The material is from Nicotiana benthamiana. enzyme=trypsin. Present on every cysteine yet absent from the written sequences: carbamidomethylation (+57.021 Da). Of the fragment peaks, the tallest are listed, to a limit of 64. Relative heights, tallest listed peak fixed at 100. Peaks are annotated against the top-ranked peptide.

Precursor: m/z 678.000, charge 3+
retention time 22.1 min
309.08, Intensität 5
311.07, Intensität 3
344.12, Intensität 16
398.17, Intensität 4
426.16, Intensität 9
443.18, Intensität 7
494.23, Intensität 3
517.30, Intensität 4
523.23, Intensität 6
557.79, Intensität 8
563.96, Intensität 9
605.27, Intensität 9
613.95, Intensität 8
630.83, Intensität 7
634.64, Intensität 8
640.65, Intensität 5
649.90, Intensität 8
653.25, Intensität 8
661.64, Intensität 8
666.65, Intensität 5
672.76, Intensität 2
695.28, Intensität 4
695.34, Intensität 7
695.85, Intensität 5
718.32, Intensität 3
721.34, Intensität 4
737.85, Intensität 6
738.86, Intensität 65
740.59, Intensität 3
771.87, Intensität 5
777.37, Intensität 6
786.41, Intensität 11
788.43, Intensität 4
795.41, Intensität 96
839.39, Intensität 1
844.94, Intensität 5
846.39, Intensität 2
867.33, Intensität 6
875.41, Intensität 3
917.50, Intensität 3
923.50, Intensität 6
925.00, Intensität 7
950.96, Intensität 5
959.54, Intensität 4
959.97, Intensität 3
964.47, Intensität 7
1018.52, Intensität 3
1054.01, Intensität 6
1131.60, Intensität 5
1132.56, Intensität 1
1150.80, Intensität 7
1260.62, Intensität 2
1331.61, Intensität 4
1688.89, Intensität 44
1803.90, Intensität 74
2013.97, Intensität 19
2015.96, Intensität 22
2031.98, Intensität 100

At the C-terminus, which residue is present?
K, lysine.

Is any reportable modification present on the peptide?
No reportable modification.

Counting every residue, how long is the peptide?
The peptide has 18 residues.

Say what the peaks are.
517.30 = y5, 788.43 = y7 +RD, 1018.52 = y9 +TE, 1131.60 = y10 +I, 1260.62 = y11 +E, 630.83 = y11^2, 695.34 = y12^2 +E, 738.86 = y13^2 +S, 795.41 = y14^2 +L, 1688.89 = y15 +V, 844.94 = y15^2, 1803.90 = y16 +D, 344.12 = b3 +NND, 443.18 = b4 +V, 557.79 = y10-NH3^2, 786.41 = y14-H2O^2, 950.96 = y17-NH3^2, 426.16 = b4-NH3, 2031.98 = parent

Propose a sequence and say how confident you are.
NNDVLSEEITERDEGALK
Posterior probability: 99%

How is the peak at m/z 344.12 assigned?
That's b3 at m/z 344.12, in other words the first 3 residues (NND), charge 1+.

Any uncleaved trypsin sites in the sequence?
Total missed: 1 (after R12).

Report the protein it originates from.
Nucleosome assembly protein 1;1 (NAP1;1, Q70Z19, Nicotiana tabacum), residues 137 to 154 (shared; other genes: 2).